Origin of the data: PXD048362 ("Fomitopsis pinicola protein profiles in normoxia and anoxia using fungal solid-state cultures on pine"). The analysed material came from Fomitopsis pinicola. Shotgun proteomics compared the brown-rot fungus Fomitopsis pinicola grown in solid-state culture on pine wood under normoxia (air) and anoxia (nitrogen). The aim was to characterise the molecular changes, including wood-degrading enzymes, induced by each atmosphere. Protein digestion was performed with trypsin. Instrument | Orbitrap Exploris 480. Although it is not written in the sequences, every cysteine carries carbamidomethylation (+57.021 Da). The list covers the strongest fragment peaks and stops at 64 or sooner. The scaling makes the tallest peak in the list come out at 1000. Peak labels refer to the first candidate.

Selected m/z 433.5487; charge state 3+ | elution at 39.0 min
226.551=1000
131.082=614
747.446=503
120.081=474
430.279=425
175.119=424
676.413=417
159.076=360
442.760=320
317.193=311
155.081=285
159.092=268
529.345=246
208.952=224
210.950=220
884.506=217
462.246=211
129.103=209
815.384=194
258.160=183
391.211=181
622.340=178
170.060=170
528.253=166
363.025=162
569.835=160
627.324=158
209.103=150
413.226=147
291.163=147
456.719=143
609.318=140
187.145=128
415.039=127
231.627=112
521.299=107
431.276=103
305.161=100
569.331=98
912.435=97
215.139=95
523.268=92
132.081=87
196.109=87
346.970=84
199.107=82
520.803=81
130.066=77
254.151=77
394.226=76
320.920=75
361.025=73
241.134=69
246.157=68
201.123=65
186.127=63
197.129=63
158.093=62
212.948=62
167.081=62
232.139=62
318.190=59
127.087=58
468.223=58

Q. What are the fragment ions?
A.
175.12: y1
413.23: y3
528.25: y4
627.32: y5
815.38: y7
912.44: y8
456.72: y8^2
158.09: y1-NH3
609.32: y5-H2O
305.16: y5-H2O^2
523.27: b5-H2O
258.16: a2
159.09: imm. W

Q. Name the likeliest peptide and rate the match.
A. WVTPGMVDTHR
P(correct): 99%